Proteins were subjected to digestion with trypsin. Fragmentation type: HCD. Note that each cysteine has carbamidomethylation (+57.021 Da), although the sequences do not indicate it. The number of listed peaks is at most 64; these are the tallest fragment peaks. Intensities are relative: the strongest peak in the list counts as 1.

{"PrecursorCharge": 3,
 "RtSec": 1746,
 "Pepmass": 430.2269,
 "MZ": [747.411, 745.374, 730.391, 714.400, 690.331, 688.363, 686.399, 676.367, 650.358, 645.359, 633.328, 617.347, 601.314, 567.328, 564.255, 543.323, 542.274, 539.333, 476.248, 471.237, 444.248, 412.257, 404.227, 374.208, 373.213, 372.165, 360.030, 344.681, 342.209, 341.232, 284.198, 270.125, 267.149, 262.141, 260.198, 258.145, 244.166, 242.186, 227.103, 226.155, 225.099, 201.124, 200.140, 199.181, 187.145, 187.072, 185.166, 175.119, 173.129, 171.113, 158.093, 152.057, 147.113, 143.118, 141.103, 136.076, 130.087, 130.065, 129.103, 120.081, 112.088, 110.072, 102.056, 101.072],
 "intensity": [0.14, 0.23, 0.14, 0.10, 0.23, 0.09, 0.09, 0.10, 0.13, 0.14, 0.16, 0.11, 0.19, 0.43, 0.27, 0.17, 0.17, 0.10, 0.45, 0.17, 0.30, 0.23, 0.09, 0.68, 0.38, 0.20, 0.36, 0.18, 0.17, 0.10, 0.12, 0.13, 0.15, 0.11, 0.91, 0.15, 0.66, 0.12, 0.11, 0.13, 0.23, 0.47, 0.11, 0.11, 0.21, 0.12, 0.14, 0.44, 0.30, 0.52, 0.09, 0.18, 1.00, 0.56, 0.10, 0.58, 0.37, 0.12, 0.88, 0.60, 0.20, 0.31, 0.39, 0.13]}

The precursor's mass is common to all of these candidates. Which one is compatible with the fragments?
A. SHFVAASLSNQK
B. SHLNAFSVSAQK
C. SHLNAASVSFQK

A fits best.

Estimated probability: 0.99
Assigned peaks:
101.072  imm. Q
110.072  imm. H
120.081  imm. F
129.103  y1-H2O
130.087  y1-NH3
147.113  y1
225.099  b2
258.145  y2-NH3
372.165  b3
374.208  y7²⁺
471.237  b4
476.248  y4
542.274  b5
601.314  y11²⁺
676.367  y6
747.411  y7